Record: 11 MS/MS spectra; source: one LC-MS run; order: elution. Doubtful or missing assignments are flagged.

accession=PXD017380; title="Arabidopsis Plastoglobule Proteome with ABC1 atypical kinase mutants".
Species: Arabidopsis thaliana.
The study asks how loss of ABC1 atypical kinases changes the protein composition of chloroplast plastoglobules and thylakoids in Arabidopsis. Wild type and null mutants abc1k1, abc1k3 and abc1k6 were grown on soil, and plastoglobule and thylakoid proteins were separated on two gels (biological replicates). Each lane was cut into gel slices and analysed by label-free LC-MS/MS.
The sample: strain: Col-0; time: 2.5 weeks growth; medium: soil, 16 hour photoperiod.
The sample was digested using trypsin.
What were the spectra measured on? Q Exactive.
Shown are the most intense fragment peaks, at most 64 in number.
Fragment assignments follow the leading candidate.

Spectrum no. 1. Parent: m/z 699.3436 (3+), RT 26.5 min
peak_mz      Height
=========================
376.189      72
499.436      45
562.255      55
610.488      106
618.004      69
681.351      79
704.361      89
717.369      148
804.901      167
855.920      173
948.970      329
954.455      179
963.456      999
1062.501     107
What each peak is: -
Possible sequences: unknown

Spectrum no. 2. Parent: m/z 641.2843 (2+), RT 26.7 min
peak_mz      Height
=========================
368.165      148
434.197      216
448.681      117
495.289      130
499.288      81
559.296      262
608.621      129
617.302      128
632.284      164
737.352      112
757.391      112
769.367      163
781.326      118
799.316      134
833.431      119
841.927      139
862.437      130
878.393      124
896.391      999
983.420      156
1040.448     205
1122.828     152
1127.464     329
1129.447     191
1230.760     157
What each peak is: 434.197 -> y4, 896.391 -> y7 +PW[Oxidation]Y, 983.420 -> y8 +S, 1040.448 -> y9 +G, 1127.464 -> y10 +S, 781.326 -> y6-18, 878.393 -> y7-18, 632.284 -> prec-18^2
Possible sequences:
  GPSGSPW[Oxidation]YGSDR: 0.30
  GPSGSP[Oxidation]WYGSDR: 0.05

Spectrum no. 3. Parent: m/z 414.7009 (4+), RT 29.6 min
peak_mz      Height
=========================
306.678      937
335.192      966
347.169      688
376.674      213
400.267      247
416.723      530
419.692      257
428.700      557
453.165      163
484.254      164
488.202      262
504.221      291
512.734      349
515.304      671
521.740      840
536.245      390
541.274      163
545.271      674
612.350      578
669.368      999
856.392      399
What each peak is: -
Possible sequences: not identified

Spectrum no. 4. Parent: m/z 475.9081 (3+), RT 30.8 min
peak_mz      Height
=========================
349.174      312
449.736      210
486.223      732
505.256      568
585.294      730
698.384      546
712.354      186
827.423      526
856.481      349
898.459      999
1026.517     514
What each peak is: 486.223 -> y3 +HC[Carbamidomethyl]R[Methyl], 585.294 -> y4 +V, 698.384 -> y5 +I, 827.423 -> y6 +E, 898.459 -> y7 +A, 449.736 -> y7^2, 1026.517 -> y8 +Q
Possible sequences:
  WNVQAEIVHC[Carbamidomethyl]R[Methyl]: 0.90
Theoretical neutral mass: 1424.6983 Da

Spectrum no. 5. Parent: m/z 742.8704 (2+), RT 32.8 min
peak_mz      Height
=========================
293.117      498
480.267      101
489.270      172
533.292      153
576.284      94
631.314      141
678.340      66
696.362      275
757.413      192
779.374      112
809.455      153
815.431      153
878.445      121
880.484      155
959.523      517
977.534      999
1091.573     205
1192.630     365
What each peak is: -
Possible sequences: unassigned

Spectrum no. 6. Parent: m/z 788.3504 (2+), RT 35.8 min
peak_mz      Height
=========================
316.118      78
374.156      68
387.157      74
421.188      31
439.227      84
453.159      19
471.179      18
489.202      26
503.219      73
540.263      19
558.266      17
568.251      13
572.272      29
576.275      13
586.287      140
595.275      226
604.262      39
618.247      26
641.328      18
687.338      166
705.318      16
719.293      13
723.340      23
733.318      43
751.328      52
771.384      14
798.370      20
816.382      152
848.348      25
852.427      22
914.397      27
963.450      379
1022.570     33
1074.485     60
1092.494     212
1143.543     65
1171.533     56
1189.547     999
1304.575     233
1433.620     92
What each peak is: 586.287 -> y4, 687.338 -> y5 +T, 816.382 -> y6 +E, 963.450 -> y7 +F, 1092.494 -> y8 +E, 1189.547 -> y9 +P, 595.275 -> y9^2, 1304.575 -> y10 +D, 1433.620 -> y11 +E, 387.157 -> b4, 798.370 -> y6-18, 1074.485 -> y8-18, 1171.533 -> y9-18, 316.118 -> AED internal, 489.202 -> DPEF internal, 503.219 -> PEFE internal, 604.262 -> PEFET internal, 751.328 -> PEFETF internal
Possible sequences:
  AAEDPEFETFYT[Formyl]K: 0.85
Theoretical neutral mass: 1574.6777 Da

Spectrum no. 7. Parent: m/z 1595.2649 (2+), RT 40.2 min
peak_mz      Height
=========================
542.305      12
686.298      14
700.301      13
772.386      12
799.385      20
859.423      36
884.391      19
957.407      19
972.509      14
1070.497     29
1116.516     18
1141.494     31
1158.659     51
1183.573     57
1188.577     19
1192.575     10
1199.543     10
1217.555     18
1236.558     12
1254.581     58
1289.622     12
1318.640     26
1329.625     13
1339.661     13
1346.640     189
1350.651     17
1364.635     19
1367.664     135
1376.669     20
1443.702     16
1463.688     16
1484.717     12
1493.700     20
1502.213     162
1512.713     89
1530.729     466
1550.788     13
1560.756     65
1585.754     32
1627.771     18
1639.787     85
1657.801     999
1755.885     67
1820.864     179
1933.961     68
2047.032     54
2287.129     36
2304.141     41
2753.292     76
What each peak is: 542.305 -> y4, 772.386 -> y6 +TE, 859.423 -> y7 +S, 972.509 -> y8 +I, 1188.577 -> y10 +SE, 1289.622 -> y11 +T, 1376.669 -> y12 +S, 1463.688 -> y13 +S, 1560.756 -> y14 +P, 1657.801 -> y15 +P, 1820.864 -> y16 +Y, 1933.961 -> y17 +L, 2047.032 -> y18 +L, 2304.141 -> y20 +QE, 2753.292 -> y24, 1502.213 -> y26^2 +HI, 884.391 -> b8, 1141.494 -> b10 +QE, 1254.581 -> b11 +L, 1367.664 -> b12 +L, 1530.729 -> b13 +Y, 1627.771 -> b14 +P, 1639.787 -> y15-18, 2287.129 -> y20-17, 1493.700 -> y26-17^2, 1236.558 -> b11-18, 1350.651 -> b12-17, 1512.713 -> b13-18, 1339.661 -> a12, 1585.754 -> prec-17^2
Possible sequences:
  SPHIGNYDQELLYPPSSTSEISTETFFK isolated at M+2: 0.99
Theoretical neutral mass: 3186.5033 Da

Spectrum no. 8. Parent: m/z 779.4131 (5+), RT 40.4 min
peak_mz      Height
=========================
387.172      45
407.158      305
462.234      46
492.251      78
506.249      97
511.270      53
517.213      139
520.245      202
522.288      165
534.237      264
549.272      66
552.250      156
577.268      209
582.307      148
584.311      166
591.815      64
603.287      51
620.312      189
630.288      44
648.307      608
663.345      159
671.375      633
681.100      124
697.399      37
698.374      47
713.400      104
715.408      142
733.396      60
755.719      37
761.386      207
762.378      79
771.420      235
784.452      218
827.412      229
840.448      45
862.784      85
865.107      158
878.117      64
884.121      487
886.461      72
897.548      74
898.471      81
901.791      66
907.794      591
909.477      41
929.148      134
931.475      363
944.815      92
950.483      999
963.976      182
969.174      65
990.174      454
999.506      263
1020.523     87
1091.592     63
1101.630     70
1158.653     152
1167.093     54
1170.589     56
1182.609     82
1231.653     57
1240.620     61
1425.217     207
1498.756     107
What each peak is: -
Possible sequences: none found

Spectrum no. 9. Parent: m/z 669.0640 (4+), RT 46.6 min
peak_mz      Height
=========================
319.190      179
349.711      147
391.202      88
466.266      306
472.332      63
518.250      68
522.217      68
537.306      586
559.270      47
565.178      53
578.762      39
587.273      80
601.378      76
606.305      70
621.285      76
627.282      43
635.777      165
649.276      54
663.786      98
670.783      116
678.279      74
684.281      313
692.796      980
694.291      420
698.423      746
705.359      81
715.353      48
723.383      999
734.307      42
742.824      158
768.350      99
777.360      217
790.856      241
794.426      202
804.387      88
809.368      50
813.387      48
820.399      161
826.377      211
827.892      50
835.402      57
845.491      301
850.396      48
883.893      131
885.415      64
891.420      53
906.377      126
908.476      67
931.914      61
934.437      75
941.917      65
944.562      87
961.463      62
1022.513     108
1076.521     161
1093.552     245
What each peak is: 466.266 -> y4, 537.306 -> y5 +A, 723.383 -> y6 +W, 794.426 -> y7 +A, 908.476 -> y8 +N, 1022.513 -> y9 +N, 1093.552 -> y10 +A, 635.777 -> b11^2, 692.796 -> b12^2 +N, 790.856 -> b14^2 +PV, 826.377 -> b15^2 +A, 1076.521 -> y10-17, 684.281 -> b12-17^2, 931.914 -> b17-17^2, 391.202 -> AFAT internal
Possible sequences:
  GPLENLLDHLDNPVANNAWAFATK with an iron(III) ion in place of three protons (+52.911 Da) (unlocalised): 0.40

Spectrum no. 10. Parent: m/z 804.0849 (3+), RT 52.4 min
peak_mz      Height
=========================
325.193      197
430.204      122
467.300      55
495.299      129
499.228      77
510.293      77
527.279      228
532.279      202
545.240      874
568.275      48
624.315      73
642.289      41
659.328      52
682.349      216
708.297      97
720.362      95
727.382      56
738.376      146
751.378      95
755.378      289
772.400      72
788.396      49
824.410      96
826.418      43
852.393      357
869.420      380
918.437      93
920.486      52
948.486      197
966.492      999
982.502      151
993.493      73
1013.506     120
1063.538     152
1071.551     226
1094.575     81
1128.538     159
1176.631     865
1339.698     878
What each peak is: 1071.551 -> y11, 495.299 -> b6, 738.376 -> b9 +GEG, 966.492 -> b11 +LD, 1063.538 -> b12 +P, 1176.631 -> b13 +L, 1339.698 -> b14 +Y, 510.293 -> y5-17, 772.400 -> y7-17, 720.362 -> b9-18, 948.486 -> b11-18, 467.300 -> a6, 545.240 -> PGGAFD internal
Possible sequences:
  IGGGPLGEGLDPLYPGGAFDPLNLA: 0.90
Theoretical neutral mass: 2409.2216 Da

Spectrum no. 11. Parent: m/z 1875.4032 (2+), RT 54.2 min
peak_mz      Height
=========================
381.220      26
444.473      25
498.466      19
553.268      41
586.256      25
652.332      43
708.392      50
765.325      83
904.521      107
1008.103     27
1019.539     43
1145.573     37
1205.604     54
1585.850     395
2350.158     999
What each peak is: 708.392 -> y6, 904.521 -> y8 +PV, 1019.539 -> y9 +D, 1205.604 -> y11 +AD, 1585.850 -> y15, 2350.158 -> y22, 381.220 -> b4, 553.268 -> b6 +DG, 652.332 -> b7 +V
Possible sequences:
  IN[Ammonia-loss]GLDGVGEGNDLYPGGQYFDPLGLADDPVTFAELK: 0.35